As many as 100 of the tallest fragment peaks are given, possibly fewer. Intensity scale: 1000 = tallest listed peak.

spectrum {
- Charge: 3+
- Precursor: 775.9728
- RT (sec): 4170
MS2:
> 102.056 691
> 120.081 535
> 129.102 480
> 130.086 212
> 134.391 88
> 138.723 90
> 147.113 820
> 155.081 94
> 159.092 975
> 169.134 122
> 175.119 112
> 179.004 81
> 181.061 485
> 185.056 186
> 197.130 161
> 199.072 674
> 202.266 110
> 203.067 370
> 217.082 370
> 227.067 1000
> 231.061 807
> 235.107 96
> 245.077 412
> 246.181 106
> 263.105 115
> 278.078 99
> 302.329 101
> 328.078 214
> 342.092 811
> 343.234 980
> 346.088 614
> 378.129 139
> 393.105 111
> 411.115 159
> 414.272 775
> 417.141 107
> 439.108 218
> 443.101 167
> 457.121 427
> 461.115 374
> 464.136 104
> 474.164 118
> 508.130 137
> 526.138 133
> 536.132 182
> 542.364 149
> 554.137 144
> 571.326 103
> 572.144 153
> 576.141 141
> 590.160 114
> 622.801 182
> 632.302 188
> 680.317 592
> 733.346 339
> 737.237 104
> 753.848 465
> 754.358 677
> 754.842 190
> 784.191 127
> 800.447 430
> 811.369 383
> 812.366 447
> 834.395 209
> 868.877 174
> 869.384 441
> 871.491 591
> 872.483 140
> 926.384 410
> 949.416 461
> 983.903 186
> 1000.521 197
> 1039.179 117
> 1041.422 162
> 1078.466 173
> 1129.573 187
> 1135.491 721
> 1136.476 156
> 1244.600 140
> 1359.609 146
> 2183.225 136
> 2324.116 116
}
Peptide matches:
1) EDDDDDDFDDEEAEEKAPVK | 99%
Modifications: none
Elemental formula: C94H136N22O47
Calculated monoisotopic mass: 2324.8928 Da
Error: +1.6 ppm
Explained intensity: 60%
Cleavages seen: 17 of 19
From protein: Nucleophosmin (NPM1, P06748)
Protein positions: 174-193
Species: Homo sapiens
Peak assignments: 147.11 [y1] | 246.18 [y2] | 343.23 [y3] | 414.27 [y4] | 542.36 [y5] | 800.45 [y7] | 871.49 [y8] | 1000.52 [y9] | 1129.57 [y10] | 1244.60 [y11] | 622.80 [y11^2] | 1359.61 [y12] | 680.32 [y12^2] | 753.85 [y13^2] | 811.37 [y14^2] | 868.88 [y15^2] | 926.38 [y16^2] | 983.90 [y17^2] | 1041.42 [y18^2] | 245.08 [b2] | 590.16 [b5] | 129.10 [y1-H2O] | 130.09 [y1-NH3] | 227.07 [b2-H2O] | 342.09 [b3-H2O] | 457.12 [b4-H2O] | 572.14 [b5-H2O] | 102.06 [a1] | 217.08 [a2] | 169.13 [internal PV-CO] | 197.13 [internal PV] | 203.07 [internal DD-CO] | 231.06 [internal DD] | 235.11 [internal DF-CO] | 263.11 [internal DF] | 346.09 [internal DDD] | 378.13 [internal DDF] | 461.12 [internal DDDD] | 120.08 [F immonium]

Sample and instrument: Sample origin: Homo sapiens. Sample conditions: strain: MCF7; material: cell line. The spectra were recorded with HCD fragmentation.